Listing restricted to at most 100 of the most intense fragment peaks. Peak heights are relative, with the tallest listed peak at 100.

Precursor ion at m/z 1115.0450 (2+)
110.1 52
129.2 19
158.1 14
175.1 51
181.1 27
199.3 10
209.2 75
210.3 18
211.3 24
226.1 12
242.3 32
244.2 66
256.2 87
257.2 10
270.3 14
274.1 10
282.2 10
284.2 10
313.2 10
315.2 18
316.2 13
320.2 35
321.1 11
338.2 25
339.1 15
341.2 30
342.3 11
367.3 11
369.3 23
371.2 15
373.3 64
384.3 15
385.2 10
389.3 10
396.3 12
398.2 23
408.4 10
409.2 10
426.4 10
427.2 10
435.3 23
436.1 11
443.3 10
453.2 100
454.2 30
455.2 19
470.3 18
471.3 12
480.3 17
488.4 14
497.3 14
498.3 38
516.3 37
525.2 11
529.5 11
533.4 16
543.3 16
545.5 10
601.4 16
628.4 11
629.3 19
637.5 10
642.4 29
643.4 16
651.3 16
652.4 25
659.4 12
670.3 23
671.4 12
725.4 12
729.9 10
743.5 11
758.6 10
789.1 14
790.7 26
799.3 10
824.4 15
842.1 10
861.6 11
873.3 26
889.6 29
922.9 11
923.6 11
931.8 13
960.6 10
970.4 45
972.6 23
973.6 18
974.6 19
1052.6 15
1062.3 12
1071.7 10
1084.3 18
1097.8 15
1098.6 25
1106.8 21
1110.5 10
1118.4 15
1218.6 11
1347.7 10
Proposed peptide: HAEDPTPIVC[+57.0215]HGSWPGVITR - 65%; else HAEDPTPLVC[+57.0215]HGSWPGVITR - 30%
The sequence fits with Ile and with Leu.
What each peak is (first sequence): 175.1 = y1, 181.1 = a2, 209.2 = b2, 320.2 = b3-H2O, 338.2 = b3, 371.2 = y3-H2O, 389.3 = y3, 435.3 = b4-H2O, 453.2 = b4, 454.2 = b4 M+1, 470.3 = y4-H2O, 488.4 = y4, 545.5 = y5, 642.4 = y6, 643.4 = y6 M+1, 651.3 = b6, 861.6 = b8, 960.6 = b9, 972.6 = y9

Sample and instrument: The sample: organism: Salmonella enterica serovar Typhimurium; material: cells; medium: M9CA medium with glucose. Enzyme used for proteolysis: trypsin. Instrument for these spectra: Orbitrap Fusion Lumos. Low-resolution MS/MS; allow 0.5 m/z on fragment masses.